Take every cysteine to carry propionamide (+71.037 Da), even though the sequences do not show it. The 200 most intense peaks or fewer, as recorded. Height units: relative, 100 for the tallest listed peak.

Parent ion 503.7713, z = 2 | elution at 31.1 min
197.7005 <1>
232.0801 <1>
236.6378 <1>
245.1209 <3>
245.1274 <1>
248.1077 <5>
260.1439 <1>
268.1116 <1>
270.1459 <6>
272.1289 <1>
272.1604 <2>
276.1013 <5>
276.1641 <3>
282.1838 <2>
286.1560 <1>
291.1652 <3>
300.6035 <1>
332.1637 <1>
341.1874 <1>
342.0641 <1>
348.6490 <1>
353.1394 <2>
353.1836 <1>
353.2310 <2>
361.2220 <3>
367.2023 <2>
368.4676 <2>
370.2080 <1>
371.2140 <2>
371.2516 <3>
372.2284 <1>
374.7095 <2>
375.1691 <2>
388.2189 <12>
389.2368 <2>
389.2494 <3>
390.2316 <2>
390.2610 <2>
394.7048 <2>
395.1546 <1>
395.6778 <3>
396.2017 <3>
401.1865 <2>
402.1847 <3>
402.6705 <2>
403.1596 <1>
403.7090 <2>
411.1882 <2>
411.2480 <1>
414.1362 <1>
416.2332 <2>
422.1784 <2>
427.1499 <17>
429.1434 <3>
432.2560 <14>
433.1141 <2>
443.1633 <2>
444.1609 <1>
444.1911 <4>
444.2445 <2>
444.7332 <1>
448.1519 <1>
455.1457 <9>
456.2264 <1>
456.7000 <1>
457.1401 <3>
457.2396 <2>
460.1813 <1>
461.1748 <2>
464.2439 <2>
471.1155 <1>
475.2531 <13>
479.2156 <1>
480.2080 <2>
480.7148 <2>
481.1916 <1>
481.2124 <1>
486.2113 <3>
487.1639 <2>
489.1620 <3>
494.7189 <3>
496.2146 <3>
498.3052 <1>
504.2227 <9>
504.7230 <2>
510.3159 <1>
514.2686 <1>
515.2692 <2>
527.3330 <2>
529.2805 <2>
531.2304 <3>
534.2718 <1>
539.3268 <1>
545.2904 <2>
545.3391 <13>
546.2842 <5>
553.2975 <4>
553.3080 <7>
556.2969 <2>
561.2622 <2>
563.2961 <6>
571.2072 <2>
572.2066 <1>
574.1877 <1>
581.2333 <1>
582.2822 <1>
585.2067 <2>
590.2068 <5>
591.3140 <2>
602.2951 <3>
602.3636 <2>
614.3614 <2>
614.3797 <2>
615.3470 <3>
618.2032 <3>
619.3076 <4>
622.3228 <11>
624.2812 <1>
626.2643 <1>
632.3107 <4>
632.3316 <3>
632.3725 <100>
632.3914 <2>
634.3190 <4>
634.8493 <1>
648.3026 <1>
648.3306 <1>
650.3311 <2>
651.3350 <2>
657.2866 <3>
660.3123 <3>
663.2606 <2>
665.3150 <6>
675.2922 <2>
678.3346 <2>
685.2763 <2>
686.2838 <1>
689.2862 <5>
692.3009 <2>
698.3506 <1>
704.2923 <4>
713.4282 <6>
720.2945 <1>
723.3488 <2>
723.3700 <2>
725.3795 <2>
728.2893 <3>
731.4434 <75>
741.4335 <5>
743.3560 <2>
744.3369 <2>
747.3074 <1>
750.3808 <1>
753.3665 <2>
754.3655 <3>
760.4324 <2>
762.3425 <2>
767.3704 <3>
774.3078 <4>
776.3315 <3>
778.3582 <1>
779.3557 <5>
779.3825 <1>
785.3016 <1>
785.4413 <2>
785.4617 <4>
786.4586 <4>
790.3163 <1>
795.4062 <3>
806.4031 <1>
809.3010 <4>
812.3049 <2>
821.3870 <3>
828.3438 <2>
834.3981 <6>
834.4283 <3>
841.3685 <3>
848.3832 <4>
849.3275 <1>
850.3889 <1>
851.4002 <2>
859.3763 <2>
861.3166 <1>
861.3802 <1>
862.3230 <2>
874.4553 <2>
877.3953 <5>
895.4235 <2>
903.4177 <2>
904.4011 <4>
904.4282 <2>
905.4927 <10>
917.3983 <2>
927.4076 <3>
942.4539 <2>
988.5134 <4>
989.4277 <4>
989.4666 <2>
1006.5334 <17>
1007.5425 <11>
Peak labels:
- 245.12: y2-NH3
- 248.11: a2
- 272.16: int SLA
- 276.10: b2
- 361.22: y3
- 375.17: b3
- 432.26: y4
- 444.19: b4-H2O
- 444.24: y8-H2O^2
- 444.73: y8-NH3^2
- 527.33: y5-H2O
- 545.34: y5
- 614.36: y6-H2O
- 615.35: y6-NH3
- 632.37: y6
- 713.43: y7-H2O
- 731.44: y7
- 905.49: y8
- 1006.53: parent
- 1007.54: parent M+1
Rank 1: TCVSLAVSR
Assignment confidence: very strong, 99%
Share of listed intensity explained: 37% | Bond coverage: 6 of 8 | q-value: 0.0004 | Precursor neutral mass: 1005.528 Da

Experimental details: Species: Homo sapiens. Sample conditions: material: cerebral cortex; clinical group: chronic traumatic encephalopathy; extract: sarkosyl-insoluble fraction. Digestion protease: trypsin. Acquired on timsTOF Pro.